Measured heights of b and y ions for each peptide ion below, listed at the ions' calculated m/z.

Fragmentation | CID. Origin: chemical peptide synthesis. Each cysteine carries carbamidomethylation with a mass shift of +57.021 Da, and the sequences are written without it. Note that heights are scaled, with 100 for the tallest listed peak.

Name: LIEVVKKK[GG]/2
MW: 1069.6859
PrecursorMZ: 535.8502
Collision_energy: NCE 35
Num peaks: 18
227.175 29 b2
261.156 14 y1
308.711 2 y4++
341.729 4 b6++
356.218 31 b3
358.245 7 y5++
389.251 24 y2
422.766 100 y6++
455.286 18 b4
479.308 47 y7++
517.346 40 y3
554.355 6 b5
616.414 68 y4
682.450 1 b6
715.482 55 y5
810.545 10 b7
844.525 90 y6
957.609 2 y7

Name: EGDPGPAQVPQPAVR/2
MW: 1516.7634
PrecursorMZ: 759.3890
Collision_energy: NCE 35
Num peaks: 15
442.277 12 y4
456.173 2 b5
531.806 3 y10++
608.844 100 y12++
624.262 2 b7
666.357 6 y13++
667.389 47 y6
694.868 1 y14++
752.321 4 b8
766.457 13 y7
851.389 22 b9
894.516 6 y8
1062.605 4 y10
1076.501 5 b11
1343.659 3 b14

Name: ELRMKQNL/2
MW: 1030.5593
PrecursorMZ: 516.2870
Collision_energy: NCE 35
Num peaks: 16
243.134 3 b2
246.145 9 y2
329.689 3 b5++
374.203 7 y3
393.718 7 b6++
395.224 9 y6++
399.235 11 b3
450.740 97 b7++
451.766 100 y7++
502.298 5 y4
530.276 7 b4
633.339 5 y5
658.370 34 b5
786.429 27 b6
789.440 6 y6
900.472 3 b7

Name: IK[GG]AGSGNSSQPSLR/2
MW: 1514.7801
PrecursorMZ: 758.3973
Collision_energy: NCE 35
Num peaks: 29
288.203 2 y2
356.229 17 b2
371.696 2 b7++
375.235 7 y3
427.266 18 b3
472.288 88 y4
473.241 10 y9++
484.288 3 b4
545.268 1 y11++
571.320 10 b5
600.346 12 y5
614.799 2 b12++
628.341 4 b6
671.341 2 b13++
687.378 10 y6
701.855 61 y13++
742.384 8 b7
774.410 14 y7
829.416 4 b8
888.453 7 y8
916.448 6 b9
945.475 17 y9
1032.507 10 y10
1044.507 41 b10
1089.528 45 y11
1141.560 3 b11
1160.565 100 y12
1228.592 1 b12
1341.676 11 b13